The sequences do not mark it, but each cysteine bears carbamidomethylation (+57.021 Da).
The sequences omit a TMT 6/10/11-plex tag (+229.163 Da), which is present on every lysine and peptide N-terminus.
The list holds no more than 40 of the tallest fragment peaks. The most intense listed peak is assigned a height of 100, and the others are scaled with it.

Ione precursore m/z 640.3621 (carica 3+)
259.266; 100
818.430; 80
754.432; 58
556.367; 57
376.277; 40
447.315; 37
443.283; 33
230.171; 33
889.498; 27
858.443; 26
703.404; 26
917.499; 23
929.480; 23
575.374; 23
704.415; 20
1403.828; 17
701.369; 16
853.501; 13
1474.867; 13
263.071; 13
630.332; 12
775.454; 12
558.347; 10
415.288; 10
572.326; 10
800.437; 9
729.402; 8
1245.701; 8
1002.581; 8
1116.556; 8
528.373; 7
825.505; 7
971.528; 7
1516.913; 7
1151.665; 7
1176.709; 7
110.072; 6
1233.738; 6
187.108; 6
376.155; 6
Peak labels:
- 376.28: y1 +K
- 447.32: y2 +A
- 575.37: y3 +Q
- 704.42: y4 +E
- 775.45: y5 +A
- 889.50: y6 +N
- 1002.58: y7 +I
- 443.28: b3 +GGV
- 556.37: b4 +I
- 703.40: b5 +M(+15.99)
- 818.43: b6 +D
- 917.50: b7 +V
- 558.35: y3-NH3
- 754.43: b6-CH4SO
- 853.50: b7-CH4SO
- 1151.67: b10-CH4SO
- 415.29: a3
- 528.37: a4
- 263.07: internal M(+15.99)D
- 376.16: internal IM(+15.99)D
- 230.17: cleaved tag
Peptide matches:
  GGVIM(+15.99)DVINAEQAK 99%
Mods: oxidation on M5
Molecular formula: C77[13C]8H145N19[15N]2O26S
Calculated mass: 1918.0599 Da
Error: +2.4 ppm
Protein match: Pyridoxal 5'-phosphate synthase subunit PdxS (pdxS, P37527)
Protein positions: 19-32
Protein's organism: Bacillus subtilis
Order not shown by the fragments: G1-V3

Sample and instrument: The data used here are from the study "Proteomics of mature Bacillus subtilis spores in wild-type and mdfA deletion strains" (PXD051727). The biological material was derived from Bacillus subtilis PY79. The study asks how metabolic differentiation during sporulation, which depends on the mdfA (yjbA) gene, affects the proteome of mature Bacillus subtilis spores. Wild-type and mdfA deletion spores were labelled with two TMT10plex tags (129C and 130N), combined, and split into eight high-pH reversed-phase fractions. Conditions of this sample: strain: PY79; material: mature spores; extract: high pH reversed-phase peptide fraction; fraction: 3. enzyme=trypsin. Run on Orbitrap Fusion.